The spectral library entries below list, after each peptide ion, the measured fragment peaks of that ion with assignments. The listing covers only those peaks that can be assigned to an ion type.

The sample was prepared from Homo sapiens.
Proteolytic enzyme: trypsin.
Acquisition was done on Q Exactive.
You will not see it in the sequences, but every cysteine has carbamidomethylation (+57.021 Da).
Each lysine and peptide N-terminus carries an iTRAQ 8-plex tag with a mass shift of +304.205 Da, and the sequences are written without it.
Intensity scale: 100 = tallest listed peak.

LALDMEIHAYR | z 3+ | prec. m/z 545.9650
102.06 13 imm E
104.05 28 imm M
110.07 100 imm H
136.08 30 imm Y
158.09 15 y1-17
175.12 49 y1
209.10 23 HA internal
251.15 11 IH internal
273.64 25 y4(2+)
305.21 24 cleaved tag
338.18 13 y2
390.30 11 a1
409.22 39 y3
418.29 71 b1
489.33 50 b2
659.36 27 y5
717.44 51 b4
788.41 14 y6
919.44 12 y7
977.52 11 b6
Reliability: confident, 99%

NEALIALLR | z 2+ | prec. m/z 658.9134
158.09 20 y1-17
175.12 100 y1
271.18 19 y2-17
419.25 33 b1
472.32 16 y4
548.29 18 b2
619.33 29 b3
650.40 17 precursor-17(2+)
732.42 44 b4
769.53 32 y7
898.58 21 y8
916.54 21 b6
1012.62 95 b7-17
Reliability: confident, 99%

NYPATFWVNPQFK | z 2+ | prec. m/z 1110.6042
136.08 21 imm Y
159.09 13 imm W
305.21 16 cleaved tag
419.25 100 b1
451.32 36 y1
554.32 41 a2
582.32 37 b2
598.38 12 y2
679.37 8 b3
750.40 8 b4
823.50 29 y4
998.53 10 b6
Reliability: confident, 99%

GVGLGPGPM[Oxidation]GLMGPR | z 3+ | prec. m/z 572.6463
175.12 38 y1
362.23 54 b1
433.31 21 a2
437.72 18 y8(2+)
460.23 22 y4
518.32 100 b3
603.41 21 a4
630.34 50 y6
631.41 21 b4
688.43 47 b5
713.38 21 y7-64
810.43 36 y8-64
867.45 36 y9-64
Reliability: confident, 99%